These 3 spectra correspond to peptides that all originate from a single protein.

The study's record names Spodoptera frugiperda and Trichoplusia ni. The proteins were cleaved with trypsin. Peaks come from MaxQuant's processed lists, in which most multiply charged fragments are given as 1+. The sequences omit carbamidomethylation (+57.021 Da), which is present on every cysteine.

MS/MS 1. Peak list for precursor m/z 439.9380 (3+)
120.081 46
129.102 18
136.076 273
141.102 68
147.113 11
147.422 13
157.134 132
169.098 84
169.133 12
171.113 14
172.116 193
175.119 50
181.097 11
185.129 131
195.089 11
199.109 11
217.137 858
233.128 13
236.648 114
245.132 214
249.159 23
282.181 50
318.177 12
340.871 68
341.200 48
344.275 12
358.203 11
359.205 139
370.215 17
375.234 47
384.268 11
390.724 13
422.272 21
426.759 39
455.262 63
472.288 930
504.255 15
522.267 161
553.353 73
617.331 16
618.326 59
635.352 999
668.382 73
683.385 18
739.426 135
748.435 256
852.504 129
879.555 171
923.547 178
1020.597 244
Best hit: ALLPALADLHKR
Confidence in the match: 0.99
Close rivals: none
Peak labels: 157.134 is a(2); 175.119 is y(1); 185.129 is b(2); 340.871 is y(9)³⁺; 370.215 is y(6)²⁺; 426.759 is y(7)²⁺; 553.353 is y(4); 668.382 is y(5); 739.426 is y(6); 852.504 is y(7); 923.547 is y(8); 1020.597 is y(9)

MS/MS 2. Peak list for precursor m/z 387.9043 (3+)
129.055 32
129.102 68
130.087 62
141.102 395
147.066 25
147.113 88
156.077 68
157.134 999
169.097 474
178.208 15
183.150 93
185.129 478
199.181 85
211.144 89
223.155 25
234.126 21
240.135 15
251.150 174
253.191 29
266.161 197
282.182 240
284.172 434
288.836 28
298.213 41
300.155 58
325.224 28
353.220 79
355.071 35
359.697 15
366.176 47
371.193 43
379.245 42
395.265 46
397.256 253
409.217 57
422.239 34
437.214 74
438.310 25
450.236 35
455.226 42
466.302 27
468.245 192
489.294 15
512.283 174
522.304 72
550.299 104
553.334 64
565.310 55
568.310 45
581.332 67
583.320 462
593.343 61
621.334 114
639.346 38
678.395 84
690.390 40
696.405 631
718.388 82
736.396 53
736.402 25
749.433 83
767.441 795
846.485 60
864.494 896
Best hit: ALLPALADLHK
Confidence in the match: 0.99
Close rivals: none
Peak labels: 129.102 is y(1)-H2O; 130.087 is y(1)-NH3; 141.102 is PA-CO internal; 147.113 is y(1); 157.134 is a(2); 169.097 is PA internal; 183.150 is LP-CO internal; 185.129 is b(2); 211.144 is LP internal; 223.155 is LH-CO internal; 251.150 is LH internal; 266.161 is y(2)-H2O; 282.182 is LPA internal; 284.172 is y(2); 288.836 is y(8)³⁺; 298.213 is b(3); 300.155 is LAD internal; 353.220 is PALA internal; 366.176 is DLH internal; 371.193 is ALAD internal; 379.245 is y(3)-H2O; 395.265 is b(4); 397.256 is y(3); 437.214 is ADLH internal; 438.310 is a(5); 466.302 is b(5); 468.245 is PALAD internal; 489.294 is y(9)²⁺; 512.283 is y(4); 565.310 is y(5)-H2O; 581.332 is PALADL internal; 583.320 is y(5); 678.395 is y(6)-H2O; 696.405 is y(6); 749.433 is y(7)-H2O; 767.441 is y(7); 846.485 is y(8)-H2O; 864.494 is y(8)

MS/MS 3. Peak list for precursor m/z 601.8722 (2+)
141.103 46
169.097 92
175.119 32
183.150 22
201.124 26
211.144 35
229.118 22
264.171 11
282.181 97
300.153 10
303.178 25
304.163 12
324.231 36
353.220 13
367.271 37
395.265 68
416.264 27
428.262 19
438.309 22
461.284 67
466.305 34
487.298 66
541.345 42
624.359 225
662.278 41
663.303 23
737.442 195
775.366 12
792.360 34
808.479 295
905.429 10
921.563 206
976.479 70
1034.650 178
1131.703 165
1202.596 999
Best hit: APLLALHALGAR
Confidence in the match: 0.99
Close rivals: none
Peak labels: 141.103 is a(2); 169.097 is b(2); 175.119 is y(1); 183.150 is PL-CO internal; 211.144 is PL internal; 264.171 is b(3)-H2O; 282.181 is b(3); 303.178 is y(3); 324.231 is PLL internal; 367.271 is a(4); 395.265 is b(4); 416.264 is y(4); 438.309 is a(5); 461.284 is y(9)²⁺; 466.305 is b(5); 487.298 is y(5); 624.359 is y(6); 737.442 is y(7); 808.479 is y(8); 921.563 is y(9); 1034.650 is y(10); 1131.703 is y(11)

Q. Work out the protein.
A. Nuclear pore complex protein Nup133 (LOC113492995, A0A7E5VE26, Trichoplusia ni).

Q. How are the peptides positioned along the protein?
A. ALLPALADLHK (746-756), ALLPALADLHKR (746-757), APLLALHALGAR (903-914).

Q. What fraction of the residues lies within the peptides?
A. Residues covered: 24; residues in the protein: 1134; coverage: 2%.